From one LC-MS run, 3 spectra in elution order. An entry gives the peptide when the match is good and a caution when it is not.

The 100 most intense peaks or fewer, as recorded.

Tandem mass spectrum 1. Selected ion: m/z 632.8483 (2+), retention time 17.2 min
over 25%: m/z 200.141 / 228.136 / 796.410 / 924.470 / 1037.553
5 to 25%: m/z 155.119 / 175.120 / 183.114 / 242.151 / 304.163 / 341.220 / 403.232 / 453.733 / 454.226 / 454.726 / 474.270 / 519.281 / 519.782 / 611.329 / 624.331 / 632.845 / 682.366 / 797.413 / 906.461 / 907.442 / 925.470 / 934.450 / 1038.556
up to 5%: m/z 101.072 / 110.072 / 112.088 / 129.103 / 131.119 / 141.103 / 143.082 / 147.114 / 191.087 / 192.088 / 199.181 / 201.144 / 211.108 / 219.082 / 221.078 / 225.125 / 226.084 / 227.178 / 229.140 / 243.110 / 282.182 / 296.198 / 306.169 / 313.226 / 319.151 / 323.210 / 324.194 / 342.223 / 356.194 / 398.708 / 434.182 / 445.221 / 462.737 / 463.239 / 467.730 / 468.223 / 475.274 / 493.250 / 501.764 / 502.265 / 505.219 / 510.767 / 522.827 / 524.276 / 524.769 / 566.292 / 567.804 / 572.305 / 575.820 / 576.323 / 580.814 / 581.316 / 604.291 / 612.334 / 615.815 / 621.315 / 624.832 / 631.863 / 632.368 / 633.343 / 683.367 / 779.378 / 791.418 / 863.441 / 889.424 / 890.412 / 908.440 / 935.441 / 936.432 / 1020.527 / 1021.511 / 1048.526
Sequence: NLIQNAHAVER (near certain)
Explained intensity: 84%; Bonds covered: 10 of 10; Neutral mass: 1263.682 Da
Peak labels:
y1	175.120
y2	304.163
y3	403.232
y4	474.270
y5	611.329
y5²⁺	306.169
y6	682.366
y7	796.410
y7²⁺	398.708
y8	924.470
y8²⁺	462.737
y9	1037.553
y9²⁺	519.281
y10²⁺	575.820
b2	228.136
b3	341.220
b7	791.418
y7-NH3	779.378
y8-H2O	906.461
y8-NH3	907.442
y8-H2O²⁺	453.733
y8-NH3²⁺	454.226
y9-NH3	1020.527
y9-NH3²⁺	510.767
b2-NH3	211.108
b3-H2O	323.210
b3-NH3	324.194
b5-NH3	566.292
a2	200.141
a3	313.226
precursor-NH3²⁺	624.331
precursor²⁺	632.845
int. LI-CO	199.181
int. LI	227.178
int. IQ	242.151
int. QN	243.110
int. IQN	356.194
immonium Q	101.072
immonium H	110.072
immonium R-NH3	112.088
a2 isotope	201.144
b2 isotope	229.140
b3 isotope	342.223
y8-NH3²⁺ isotope	454.726
y8²⁺ isotope	463.239
y4 isotope	475.274
y9²⁺ isotope	519.782
y10²⁺ isotope	576.323
y5 isotope	612.334
precursor-NH3²⁺ isotope	624.832
precursor²⁺ isotope	633.343
y6 isotope	683.367
y7 isotope	797.413
y8-NH3 isotope	908.440
y8 isotope	925.470
y9 isotope	1038.556

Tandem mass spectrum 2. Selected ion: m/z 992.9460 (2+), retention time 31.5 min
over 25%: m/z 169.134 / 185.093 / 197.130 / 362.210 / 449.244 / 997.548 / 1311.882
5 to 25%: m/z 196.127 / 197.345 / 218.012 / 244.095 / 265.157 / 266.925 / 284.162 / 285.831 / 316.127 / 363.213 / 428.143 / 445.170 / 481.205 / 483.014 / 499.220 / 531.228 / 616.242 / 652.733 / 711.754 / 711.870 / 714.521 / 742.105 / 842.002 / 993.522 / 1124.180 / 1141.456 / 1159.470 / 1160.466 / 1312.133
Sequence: not identified
Neutral mass: 1983.877 Da

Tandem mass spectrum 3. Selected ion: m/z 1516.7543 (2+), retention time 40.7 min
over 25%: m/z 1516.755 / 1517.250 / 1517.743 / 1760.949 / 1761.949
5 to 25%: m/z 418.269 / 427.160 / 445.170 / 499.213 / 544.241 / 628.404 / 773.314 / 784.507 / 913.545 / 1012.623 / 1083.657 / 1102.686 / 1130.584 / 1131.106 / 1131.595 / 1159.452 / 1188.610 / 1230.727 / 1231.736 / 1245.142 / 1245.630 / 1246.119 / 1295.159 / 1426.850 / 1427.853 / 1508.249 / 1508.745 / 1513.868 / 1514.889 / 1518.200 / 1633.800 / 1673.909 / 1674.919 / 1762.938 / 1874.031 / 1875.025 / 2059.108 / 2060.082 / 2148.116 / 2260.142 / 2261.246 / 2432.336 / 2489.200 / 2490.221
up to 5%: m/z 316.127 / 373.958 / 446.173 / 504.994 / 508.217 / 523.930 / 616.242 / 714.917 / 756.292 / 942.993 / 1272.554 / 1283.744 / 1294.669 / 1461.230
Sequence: SGGNEVGGDGGSGQISC(+57.02)SPVFAVERPIALSK (near certain)
Explained intensity: 72%; Bonds covered: 17 of 30; Neutral mass: 3031.494 Da
Peak labels:
y4	418.269
y6	628.404
y7	784.507
y8	913.545
y9	1012.623
y10	1083.657
y11	1230.727
y13	1426.850
y14	1513.868
y15	1673.909
y16	1760.949
y17	1874.031
y19	2059.108
y22²⁺	1130.584
y25²⁺	1245.142
y26²⁺	1294.669
b4	316.127
b5	445.170
b6	544.241
b9	773.314
b14	1159.452
b15	1272.554
b5-H2O	427.160
b9-NH3	756.292
precursor-NH3²⁺	1508.249
precursor²⁺	1516.755
b5 isotope	446.173
y11 isotope	1231.736
y13 isotope	1427.853
precursor-NH3²⁺ isotope	1508.745
precursor²⁺ isotope	1517.250
precursor²⁺ 2nd isotope	1517.743
y15 isotope	1674.919
y16 isotope	1761.949
y16 2nd isotope	1762.938
y17 isotope	1875.025

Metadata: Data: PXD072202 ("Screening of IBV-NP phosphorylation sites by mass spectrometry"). Species in the dataset: Influenza B virus and Influenza B virus (B/Yamanashi/61/2008). Recorded for this sample: strain: B/Yamanashi/61/2008; extract: in-gel tryptic digest. Cleavage enzyme: trypsin. Instrument of acquisition: Q Exactive.